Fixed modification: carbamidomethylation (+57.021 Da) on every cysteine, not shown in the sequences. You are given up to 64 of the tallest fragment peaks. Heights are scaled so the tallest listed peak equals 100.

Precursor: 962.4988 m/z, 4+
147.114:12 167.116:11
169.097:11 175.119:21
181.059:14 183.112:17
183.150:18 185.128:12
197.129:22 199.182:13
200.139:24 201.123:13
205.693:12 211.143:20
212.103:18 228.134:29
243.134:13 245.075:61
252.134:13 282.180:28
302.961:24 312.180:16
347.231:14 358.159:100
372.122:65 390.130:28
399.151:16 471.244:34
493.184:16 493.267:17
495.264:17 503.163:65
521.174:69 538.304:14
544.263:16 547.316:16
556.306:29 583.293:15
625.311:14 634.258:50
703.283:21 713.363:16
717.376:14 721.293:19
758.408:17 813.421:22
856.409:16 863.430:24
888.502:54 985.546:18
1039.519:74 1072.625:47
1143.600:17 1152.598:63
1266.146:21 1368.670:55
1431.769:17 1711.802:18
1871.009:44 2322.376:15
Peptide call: NLSQLPNFAFSVPLAYFLLSQQTDLPEHELTSAR [high, 90%]
Chemical formula: C176H268N44O53 | Mass error: +0.8 ppm | Intensity explained: 26% | Bond coverage: 9 of 33 | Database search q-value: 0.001 | Measured neutral mass: 3845.966 Da | Residues the ladder does not order: N1-L2, S3-L5, P6-L19, S20-Q22, T23-D24, P26-E27, H28-E29, L30-A33
Fragment assignments: [(175.119, "y(1)"), (547.316, "y(5)"), (813.421, "y(7)"), (1039.519, "y(9)"), (1152.598, "y(10)"), (1368.670, "y(12)"), (1711.802, "y(15)"), (856.409, "y(15)^2"), (228.134, "b(2)"), (556.306, "b(5)"), (625.311, "y(11)-H2O^2"), (538.304, "b(5)-H2O"), (200.139, "a(2)"), (282.180, "int. PLA")]

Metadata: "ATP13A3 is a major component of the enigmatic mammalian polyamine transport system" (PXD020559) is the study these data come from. The sample was obtained from Cricetulus griseus. The sample: strain: CHO cells; material: cells; extract: membrane fraction. The peptides come from proteins digested with trypsin. Measurements were performed with Q Exactive HF as the instrument. Charge deconvolution was applied to those fragments whose charge was readable.